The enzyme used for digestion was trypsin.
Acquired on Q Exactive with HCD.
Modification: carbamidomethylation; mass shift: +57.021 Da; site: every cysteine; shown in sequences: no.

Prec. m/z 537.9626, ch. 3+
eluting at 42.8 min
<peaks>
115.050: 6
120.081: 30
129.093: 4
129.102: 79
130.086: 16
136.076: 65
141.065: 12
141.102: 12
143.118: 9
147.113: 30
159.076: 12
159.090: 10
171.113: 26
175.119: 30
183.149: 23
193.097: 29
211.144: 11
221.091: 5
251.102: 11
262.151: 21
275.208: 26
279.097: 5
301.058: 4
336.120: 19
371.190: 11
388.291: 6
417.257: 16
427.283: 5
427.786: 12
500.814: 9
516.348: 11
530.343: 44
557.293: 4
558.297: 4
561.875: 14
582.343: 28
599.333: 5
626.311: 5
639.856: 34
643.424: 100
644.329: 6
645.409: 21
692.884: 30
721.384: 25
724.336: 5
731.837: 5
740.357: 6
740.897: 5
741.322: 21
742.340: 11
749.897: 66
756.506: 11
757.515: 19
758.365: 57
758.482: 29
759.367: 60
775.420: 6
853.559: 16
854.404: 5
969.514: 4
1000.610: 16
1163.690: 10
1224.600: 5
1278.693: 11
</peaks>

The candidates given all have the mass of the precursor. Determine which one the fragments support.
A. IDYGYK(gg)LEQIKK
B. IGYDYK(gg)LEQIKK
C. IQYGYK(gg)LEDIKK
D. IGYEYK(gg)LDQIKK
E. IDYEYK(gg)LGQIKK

IGYDYK(gg)LEQIKK (B).

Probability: 99%
Ion assignments: 129.10: y1-H2O, 130.09: y1-NH3, 136.08: immonium Y, 143.12: a2, 147.11: y1, 171.11: b2, 275.21: y2, 336.12: GYD internal, 371.19: LEQ internal, 388.29: y3, 500.81: y7++, 516.35: y4, 582.34: y8++, 639.86: y9++, 721.38: y10++, 740.90: y11-H2O++, 749.90: y11++, 758.48: y6, 854.40: b6, 1000.61: y7, 1163.69: y8, 1224.60: b9, 1278.69: y9